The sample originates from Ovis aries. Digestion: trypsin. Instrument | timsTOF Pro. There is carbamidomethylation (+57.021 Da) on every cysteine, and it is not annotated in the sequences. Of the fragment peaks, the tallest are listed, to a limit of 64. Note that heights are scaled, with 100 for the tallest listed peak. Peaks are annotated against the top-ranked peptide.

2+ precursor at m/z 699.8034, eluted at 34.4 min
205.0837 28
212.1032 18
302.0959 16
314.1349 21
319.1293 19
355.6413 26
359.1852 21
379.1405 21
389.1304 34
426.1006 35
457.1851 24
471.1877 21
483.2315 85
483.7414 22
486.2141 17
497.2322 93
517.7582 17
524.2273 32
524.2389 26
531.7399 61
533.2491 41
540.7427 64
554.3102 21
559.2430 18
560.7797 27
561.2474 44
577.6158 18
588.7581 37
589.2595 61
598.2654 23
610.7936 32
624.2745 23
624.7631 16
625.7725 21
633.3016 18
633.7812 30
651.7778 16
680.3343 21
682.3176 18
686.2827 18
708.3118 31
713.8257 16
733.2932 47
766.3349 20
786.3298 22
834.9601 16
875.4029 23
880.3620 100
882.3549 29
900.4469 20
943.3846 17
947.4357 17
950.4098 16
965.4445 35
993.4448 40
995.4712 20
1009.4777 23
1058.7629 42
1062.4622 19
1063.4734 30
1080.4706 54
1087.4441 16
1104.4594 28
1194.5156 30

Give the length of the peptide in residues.
Length: 12 residues.

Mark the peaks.
205.0837: y2 +AD
319.1293: y3 +N
1104.4594: y10
561.2474: b4
708.3118: b5 +F
880.3620: b7 +GD
993.4448: b8 +L
497.2322: b8^2
1080.4706: b9 +S
540.7427: b9^2
1194.5156: b10 +N
302.0959: y3-NH3
389.1304: y4-NH3
1087.4441: y10-NH3
1062.4622: b9-H2O
531.7399: b9-H2O^2
588.7581: b10-H2O^2
589.2595: b10-NH3^2
624.2745: b11-H2O^2
624.7631: b11-NH3^2
533.2491: a4
965.4445: a8
457.1851: internal HFGD

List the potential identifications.
FFEHFGDLSNAD [99%]

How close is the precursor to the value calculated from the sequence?
m/z (calc) = 699.8017; error = +2.5 ppm.